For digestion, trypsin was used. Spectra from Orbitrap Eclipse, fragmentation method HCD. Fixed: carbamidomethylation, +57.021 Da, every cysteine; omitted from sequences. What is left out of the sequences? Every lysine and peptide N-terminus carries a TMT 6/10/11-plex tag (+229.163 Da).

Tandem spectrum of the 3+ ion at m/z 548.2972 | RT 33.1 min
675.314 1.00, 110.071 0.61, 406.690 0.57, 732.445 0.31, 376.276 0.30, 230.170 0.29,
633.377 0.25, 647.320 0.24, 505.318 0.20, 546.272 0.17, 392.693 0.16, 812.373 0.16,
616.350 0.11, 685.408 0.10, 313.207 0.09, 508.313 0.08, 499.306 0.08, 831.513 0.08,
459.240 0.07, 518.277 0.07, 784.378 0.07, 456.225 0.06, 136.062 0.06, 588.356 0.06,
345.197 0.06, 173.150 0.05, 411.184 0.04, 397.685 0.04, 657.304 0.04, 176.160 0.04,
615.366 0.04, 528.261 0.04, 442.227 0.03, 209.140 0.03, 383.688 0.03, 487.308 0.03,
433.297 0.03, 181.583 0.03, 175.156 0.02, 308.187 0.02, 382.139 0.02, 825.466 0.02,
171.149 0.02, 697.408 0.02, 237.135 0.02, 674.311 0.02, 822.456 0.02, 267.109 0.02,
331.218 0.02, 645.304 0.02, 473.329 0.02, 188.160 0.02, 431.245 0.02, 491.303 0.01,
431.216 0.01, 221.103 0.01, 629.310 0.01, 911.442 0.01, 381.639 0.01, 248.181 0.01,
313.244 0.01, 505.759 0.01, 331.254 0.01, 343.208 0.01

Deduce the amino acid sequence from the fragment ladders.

The precursor at m/z 548.2972, charge 3+, has a neutral mass of 1641.870 Da.

y series (read from the C-terminus; start 19.018, water plus a proton):
y1 376.276: +357.258 = K(+229.16)
y2 505.318: +129.042 = E
y3 633.377: +128.059 = Q
y4 732.445: +99.068 = V
y5 831.513: +99.068 = V
The gap from the last y ion to the whole peptide (MH+) is 811.36, which corresponds to a stretch of undetermined residues

b ions, from the N-terminus, starting at a proton (1.007):
b1 345.197: +344.190 = D with the terminal +229.16
b2 459.240: +114.043 = N
b3 546.272: +87.032 = S
b4 675.314: +129.042 = E
b5 812.373: +137.059 = H
b6 911.442: +99.069 = V

Answer: the peptide is DNSEHVVQEK, with calculated mass 1641.873 Da.

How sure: near certain, 99%
Identified fragments:
- y1, 376.276
- y2, 505.318
- y3, 633.377
- y4, 732.445
- y5, 831.513
- b1, 345.197
- b2, 459.240
- b3, 546.272
- b4, 675.314
- b5, 812.373
- b5++, 406.690
- b6, 911.442
- b6++, 456.225
- b7++, 505.759
- y2-H2O, 487.308
- y3-H2O, 615.366
- y3-NH3, 616.350
- y3-H2O++, 308.187
- b3-H2O, 528.261
- b4-H2O, 657.304
- b5-H2O++, 397.685
- a2, 431.245
- a3, 518.277
- a4, 647.320
- a5, 784.378
- internal HV-CO, 209.140
- internal HV, 237.135
- internal EH, 267.109
- immonium H, 110.071
- tag ion, 230.170